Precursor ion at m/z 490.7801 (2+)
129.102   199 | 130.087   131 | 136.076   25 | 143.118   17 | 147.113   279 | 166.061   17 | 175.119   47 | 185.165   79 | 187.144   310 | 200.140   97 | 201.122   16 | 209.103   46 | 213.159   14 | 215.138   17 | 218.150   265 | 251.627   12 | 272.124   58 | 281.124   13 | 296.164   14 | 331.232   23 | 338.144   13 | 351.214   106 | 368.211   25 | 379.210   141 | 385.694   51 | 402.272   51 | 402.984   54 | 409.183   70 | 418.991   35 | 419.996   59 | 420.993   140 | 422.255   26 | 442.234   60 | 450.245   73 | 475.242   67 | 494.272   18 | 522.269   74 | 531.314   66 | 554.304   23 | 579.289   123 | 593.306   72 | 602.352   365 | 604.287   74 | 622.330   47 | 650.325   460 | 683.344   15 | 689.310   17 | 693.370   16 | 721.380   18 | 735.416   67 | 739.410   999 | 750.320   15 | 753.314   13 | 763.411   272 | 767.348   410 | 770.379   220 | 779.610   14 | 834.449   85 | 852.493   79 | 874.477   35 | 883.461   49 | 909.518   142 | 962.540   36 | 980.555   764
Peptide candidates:
  AGIHAEAIAK, secure
Modified residues: none
Precursor error: +0.6 ppm
Bonds covered: 9 of 9
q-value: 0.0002
Protein's organism: Trichoplusia ni
Observed mass: 979.546 Da
Residues whose order the peaks leave open: none
Assigned peaks:
739.410,y7
980.555,prec
650.325,b7
602.352,y6
147.113,y1
763.411,b8
218.150,y2
129.102,y1-H2O
909.518,y9
379.210,b4
130.087,y1-NH3
579.289,b6
351.214,a4
200.140,y2-H2O
834.449,b9
852.493,y8
450.245,b5
409.183,int HAEA
735.416,a8
531.314,y5
272.124,int AEA
402.272,y4
622.330,a7
209.103,int HA
422.255,a5
331.232,y3
201.122,y2-NH3
338.144,int HAE

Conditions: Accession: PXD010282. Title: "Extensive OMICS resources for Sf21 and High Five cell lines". Species listed for the study: Spodoptera frugiperda and Trichoplusia ni. Conditions of this sample: strain: High Five; material: cells; extract: tryptic peptides, high pH reversed-phase prefractionated; method: MaxQuant Andromeda peak list, HCD FTMS. The digesting enzyme was trypsin. Multiply charged fragments may be listed at their singly charged m/z, since the data were charge-deconvoluted.